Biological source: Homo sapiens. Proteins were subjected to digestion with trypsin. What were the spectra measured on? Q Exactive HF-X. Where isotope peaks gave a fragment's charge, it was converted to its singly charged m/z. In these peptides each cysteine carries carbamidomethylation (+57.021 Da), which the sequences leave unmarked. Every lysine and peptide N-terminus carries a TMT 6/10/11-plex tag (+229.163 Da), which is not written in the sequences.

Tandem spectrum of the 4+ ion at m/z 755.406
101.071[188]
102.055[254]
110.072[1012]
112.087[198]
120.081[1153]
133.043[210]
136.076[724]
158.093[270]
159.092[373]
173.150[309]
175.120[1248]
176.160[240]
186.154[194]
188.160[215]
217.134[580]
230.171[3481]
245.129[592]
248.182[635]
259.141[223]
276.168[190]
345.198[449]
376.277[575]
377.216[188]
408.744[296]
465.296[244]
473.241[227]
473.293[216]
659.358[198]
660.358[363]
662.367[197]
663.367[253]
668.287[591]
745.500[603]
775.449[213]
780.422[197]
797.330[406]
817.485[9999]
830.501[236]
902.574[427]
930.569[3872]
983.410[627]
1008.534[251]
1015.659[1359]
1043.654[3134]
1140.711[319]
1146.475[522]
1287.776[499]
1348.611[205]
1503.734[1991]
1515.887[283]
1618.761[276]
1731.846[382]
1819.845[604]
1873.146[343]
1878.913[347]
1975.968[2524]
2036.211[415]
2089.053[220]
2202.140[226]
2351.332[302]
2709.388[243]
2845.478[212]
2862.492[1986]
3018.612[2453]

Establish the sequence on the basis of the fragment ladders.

Taking the precursor at m/z 755.406 with its charge of 4+, we get a neutral mass of 3017.595 Da.

y series from the C-terminal end, starting value H2O + H+ (19.018):
y1 175.120: +156.102 = R
y2 276.168: +101.048 = T
y3 377.216: +101.048 = T
y5 668.287: +291.071 = possibly C(+57.02) + M
y6 797.330: +129.043 = E
y7 983.410: +186.080 = W
y8 1146.475: +163.065 = Y
y9 1503.734: +357.259 = K(+229.16)
y10 1618.761: +115.027 = D
y11 1731.846: +113.085 = L/I
y12 1878.913: +147.067 = F
y13 1975.968: +97.055 = P
y14 2089.053: +113.085 = L/I
y15 2202.140: +113.087 = L/I
Step from the last y ion to MH+: 816.46 = residues left unassigned

b ions in order from the N-terminus, measured from a proton (1.007):
b1 345.198: +344.191 = D with the terminal +229.16
b3 817.485: +472.287 = possibly D + K(+229.16)
b4 930.569: +113.084 = L/I
b5 1043.654: +113.085 = L/I
b6 1140.711: +97.057 = P
b7 1287.776: +147.065 = F
b9 1515.887: +228.111 = possibly D + L/I, or E + V, or M + P
b10 1873.146: +357.259 = K(+229.16)
b11 2036.211: +163.065 = Y
b13 2351.332: +315.121 = possibly E + W

Combined: D{472.287}LLPFLDKYWE{291.071}TTR. These steps give only the mass of each gap. L is written for L/I.

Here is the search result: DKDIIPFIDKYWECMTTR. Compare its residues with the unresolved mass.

K[TMT6plex]D accounts for the 472.287 gap (calc. 472.285).
C[Carbamidomethyl]M accounts for the 291.071 gap (calc. 291.071).
The whole peptide comes to 3017.596 Da, against 3017.595 measured.

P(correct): 0.99
Identified fragments:
175.120 → y1 +R
276.168 → y2 +T
377.216 → y3 +T
668.287 → y5 +CM
797.330 → y6 +E
983.410 → y7 +W
1146.475 → y8 +Y
1503.734 → y9 +K
1618.761 → y10 +D
1731.846 → y11 +I
1878.913 → y12 +F
1975.968 → y13 +P
2089.053 → y14 +I
2202.140 → y15 +I
345.198 → b1 +D
817.485 → b3 +KD
930.569 → b4 +I
1043.654 → b5 +I
1140.711 → b6 +P
1287.776 → b7 +F
1515.887 → b9 +ID
1873.146 → b10 +K
2036.211 → b11 +Y
2351.332 → b13 +WE
158.093 → y1-NH3
259.141 → y2-NH3
902.574 → a4
1015.659 → a5
3018.612 → precursor
217.134 → PF-CO internal
245.129 → PF internal
473.241 → PFID internal
473.293 → KD internal
830.501 → PFIDK internal
102.055 → immonium E
112.087 → immonium R-NH3
120.081 → immonium F
133.043 → immonium C(cam)
136.076 → immonium Y
159.092 → immonium W
230.171 → intact tag